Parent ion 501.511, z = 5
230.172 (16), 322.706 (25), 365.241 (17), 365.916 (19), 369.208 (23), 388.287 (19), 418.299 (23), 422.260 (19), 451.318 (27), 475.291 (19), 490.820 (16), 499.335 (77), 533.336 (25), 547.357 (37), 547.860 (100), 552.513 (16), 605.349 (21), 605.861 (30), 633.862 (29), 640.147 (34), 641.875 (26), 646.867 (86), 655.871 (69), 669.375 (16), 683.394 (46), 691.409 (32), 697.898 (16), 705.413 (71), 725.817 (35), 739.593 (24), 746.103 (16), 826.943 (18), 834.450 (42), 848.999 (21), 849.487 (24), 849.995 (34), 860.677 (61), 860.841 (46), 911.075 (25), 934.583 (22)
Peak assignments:
ion	m/z
b1+	418.299
y1+	451.318
b5++	475.291
y3-NH3++	490.820
y3++	499.335
y4++	547.860
b7++	605.349
b8-H2O++	646.867
b8++	655.871
b9++	705.413
Best match: [TMTpro]-LDFLRPYTVPNK[TMTpro]K[TMTpro], probability 99%
PTMs: a TMTpro tag on the N-terminus, a TMTpro tag on K12 and a TMTpro tag on K13; Formula: C99[13C]21H194N22[15N]6O28; Theoretical neutral mass: 2502.5144 Da; Taxon: Homo sapiens; Order not shown by the fragments: D2-R5, P6-Y7, N11-K12

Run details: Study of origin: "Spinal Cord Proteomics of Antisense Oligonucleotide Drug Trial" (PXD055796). Species: Homo sapiens. Experimental condition: run type: fraction series; material: spinal cord tissue; extract: high-pH reversed-phase peptide fraction; fraction: 60. Protein digestion was performed with trypsin. MS instrument: Orbitrap Astral | fragmentation: HCD.